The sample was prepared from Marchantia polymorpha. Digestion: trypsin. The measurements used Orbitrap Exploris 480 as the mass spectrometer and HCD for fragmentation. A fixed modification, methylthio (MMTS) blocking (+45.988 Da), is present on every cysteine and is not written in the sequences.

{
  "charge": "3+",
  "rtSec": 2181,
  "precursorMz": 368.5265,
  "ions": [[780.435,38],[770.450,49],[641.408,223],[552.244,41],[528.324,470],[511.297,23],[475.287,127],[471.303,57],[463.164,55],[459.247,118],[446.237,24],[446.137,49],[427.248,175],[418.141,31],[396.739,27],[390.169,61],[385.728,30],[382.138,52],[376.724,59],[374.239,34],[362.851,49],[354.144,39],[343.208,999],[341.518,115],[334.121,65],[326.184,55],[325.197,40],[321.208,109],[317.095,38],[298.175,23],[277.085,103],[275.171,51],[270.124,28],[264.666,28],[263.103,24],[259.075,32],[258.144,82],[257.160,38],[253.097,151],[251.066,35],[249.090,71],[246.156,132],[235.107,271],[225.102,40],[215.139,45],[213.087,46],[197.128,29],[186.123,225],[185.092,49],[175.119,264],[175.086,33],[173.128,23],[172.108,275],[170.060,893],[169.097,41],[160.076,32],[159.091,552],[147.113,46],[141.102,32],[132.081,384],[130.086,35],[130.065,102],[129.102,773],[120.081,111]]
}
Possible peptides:
  WM(ox)EIGKPAR, probability 0.99
Mods: oxidation on M2; Theoretical neutral mass: 1102.5594 Da; Error: -1.5 ppm; Intensity explained: 53%; Bonds covered: 8 of 8; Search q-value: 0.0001; Observed mass: 1102.558 Da
Ion assignments:
343.208  y3+
159.091  imm(W)
528.324  y5+
172.108  y3++
175.119  y1+
186.123  internal GK
641.408  y6+
427.248  y8-CH4SO++
246.156  y2+
459.247  y8++
321.208  y6++
277.085  internal M(ox)E
249.090  internal M(ox)E-CO
334.121  b2+
390.169  internal M(ox)EI
376.724  y7-H2O++
471.303  y4+
326.184  y3-NH3+
463.164  b3+
362.851  precursor-NH3+++
770.450  y7+
169.097  internal PA
325.197  y3-H2O+
259.075  internal M(ox)E-H2O
141.102  internal PA-CO
385.728  y7++
270.124  b2-CH4SO+
264.666  y5++
511.297  y5-NH3+